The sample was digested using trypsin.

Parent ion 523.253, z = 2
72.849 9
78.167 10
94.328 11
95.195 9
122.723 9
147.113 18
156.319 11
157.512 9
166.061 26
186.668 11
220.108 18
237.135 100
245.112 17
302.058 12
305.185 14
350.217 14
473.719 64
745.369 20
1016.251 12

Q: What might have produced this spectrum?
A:
* VHLM[+15.9949]EDSAK: 0.99

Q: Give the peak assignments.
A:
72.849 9 ?
78.167 10 ?
94.328 11 ?
95.195 9 ?
122.723 9 ?
147.113 18 y1
156.319 11 ?
157.512 9 ?
166.061 26 ?
186.668 11 ?
220.108 18 ?
237.135 100 b2
245.112 17 ?
302.058 12 ?
305.185 14 y3
350.217 14 b3
473.719 64 y8 2+
745.369 20 y7-CH4SO
1016.251 12 ?

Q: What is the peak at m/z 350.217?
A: At m/z 350.217: b3, corresponding to the first 3 residues (VHL), charge 1+.

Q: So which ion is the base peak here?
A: The annotation at m/z 237.135 is b2, which stands for the first 2 residues (VH), charge 1+.

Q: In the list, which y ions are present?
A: y1, y3 and y8.